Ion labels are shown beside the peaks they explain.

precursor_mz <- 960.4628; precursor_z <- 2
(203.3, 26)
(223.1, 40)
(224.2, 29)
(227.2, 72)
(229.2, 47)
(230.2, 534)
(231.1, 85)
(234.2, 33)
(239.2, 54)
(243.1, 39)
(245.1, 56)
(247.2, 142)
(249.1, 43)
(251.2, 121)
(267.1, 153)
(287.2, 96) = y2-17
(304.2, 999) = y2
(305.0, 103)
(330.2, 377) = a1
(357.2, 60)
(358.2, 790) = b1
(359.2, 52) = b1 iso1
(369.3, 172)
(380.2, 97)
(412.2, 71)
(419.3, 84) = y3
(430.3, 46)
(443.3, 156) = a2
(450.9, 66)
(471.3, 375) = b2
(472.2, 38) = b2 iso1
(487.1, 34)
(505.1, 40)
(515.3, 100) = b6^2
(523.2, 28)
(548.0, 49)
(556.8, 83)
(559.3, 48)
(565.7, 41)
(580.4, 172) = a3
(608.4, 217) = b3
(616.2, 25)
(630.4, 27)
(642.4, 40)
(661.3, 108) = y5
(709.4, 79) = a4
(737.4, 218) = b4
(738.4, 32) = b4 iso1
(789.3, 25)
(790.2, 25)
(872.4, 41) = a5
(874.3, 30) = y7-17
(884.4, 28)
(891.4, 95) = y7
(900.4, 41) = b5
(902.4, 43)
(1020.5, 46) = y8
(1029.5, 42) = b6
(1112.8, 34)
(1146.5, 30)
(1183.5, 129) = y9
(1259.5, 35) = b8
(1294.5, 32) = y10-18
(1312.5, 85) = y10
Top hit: [TMT6plex]-QLHEYETELEDER [confident, 99%]
Modified residues: a TMT 6/10/11-plex tag on the N-terminus
Molecular formula: C79[13C]4H127N20[15N]O31
Intensity explained: 62%
Bonds covered: 9 of 12
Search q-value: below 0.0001
Taxon: Mus musculus
Neutral mass: 1918.911 Da
Residues the ladder does not order: T7-E8, L9-E10, E12-R13

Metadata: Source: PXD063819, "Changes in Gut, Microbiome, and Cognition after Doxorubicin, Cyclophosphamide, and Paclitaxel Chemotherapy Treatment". The biological source of the sample is Mus musculus. Cleavage enzyme: trypsin. Analysis was carried out on Orbitrap Eclipse. MS2 resolution: low (0.5 m/z tolerance).